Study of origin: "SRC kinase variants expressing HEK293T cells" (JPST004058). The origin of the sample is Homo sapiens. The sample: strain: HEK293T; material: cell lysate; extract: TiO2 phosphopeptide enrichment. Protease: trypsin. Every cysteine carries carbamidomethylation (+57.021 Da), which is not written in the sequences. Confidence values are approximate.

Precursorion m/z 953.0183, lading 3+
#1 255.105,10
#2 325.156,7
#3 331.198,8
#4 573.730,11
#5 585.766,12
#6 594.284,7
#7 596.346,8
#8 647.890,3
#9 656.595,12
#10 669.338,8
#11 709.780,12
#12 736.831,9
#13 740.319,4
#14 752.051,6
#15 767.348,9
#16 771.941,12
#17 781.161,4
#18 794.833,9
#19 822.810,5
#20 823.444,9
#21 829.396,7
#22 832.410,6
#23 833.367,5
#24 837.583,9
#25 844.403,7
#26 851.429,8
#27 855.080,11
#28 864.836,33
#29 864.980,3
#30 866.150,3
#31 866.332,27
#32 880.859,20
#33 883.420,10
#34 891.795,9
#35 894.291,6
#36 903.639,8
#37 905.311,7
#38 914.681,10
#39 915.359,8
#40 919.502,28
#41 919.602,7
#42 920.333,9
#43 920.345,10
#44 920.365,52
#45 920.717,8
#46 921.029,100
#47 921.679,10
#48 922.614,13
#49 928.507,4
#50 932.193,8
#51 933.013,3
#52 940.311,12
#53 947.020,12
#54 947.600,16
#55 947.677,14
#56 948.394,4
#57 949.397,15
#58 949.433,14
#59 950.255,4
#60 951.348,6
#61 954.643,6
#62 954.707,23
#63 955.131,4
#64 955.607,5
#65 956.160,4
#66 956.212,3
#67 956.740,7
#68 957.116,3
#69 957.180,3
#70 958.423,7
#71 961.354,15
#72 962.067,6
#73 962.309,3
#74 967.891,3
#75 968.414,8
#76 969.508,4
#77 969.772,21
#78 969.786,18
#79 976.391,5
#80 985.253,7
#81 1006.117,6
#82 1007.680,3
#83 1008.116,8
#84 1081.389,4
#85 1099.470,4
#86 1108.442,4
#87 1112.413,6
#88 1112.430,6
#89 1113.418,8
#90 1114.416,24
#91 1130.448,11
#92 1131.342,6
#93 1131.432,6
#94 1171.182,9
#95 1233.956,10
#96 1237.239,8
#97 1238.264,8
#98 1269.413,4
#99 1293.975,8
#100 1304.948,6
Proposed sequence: unidentified
Precursor neutral mass: 2856.033 Da